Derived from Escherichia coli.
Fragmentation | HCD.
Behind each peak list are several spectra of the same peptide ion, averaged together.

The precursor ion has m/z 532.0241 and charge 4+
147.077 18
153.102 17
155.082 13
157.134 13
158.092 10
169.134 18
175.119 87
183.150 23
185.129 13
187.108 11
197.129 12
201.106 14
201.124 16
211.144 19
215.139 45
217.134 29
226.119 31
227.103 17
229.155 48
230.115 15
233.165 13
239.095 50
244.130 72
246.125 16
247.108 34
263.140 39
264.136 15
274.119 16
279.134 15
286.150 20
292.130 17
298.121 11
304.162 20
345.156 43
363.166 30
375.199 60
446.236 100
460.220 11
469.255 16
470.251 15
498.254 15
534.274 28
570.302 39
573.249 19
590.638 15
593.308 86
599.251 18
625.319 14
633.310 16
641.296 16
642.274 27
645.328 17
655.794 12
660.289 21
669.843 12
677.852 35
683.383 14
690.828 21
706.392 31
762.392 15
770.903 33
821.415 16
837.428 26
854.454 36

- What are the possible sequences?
  QYAPM[Oxidation]SVAQQSLVLFAAER - near certain, 98%

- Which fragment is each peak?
  y1 +R	175.119
y2 +E	304.162
y3 +A	375.199
y4 +A	446.236
y5 +F	593.308
y6 +L	706.392
b2 +QY	292.130
b3 +A	363.166
b4 +P	460.220
y1-NH3	158.092
y2-H2O	286.150
b2-H2O	274.119
b3-H2O	345.156
a2	264.136

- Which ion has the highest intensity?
  m/z 446.236 = y4; the last 4 residues (AAER), charge 1+.

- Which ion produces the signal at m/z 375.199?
  The peak at m/z 375.199 is y3: the last 3 residues (AER), charge 1+.

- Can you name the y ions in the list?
  y1, y2, y3, y4, y5 and y6.

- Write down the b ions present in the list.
  b2, b3 and b4.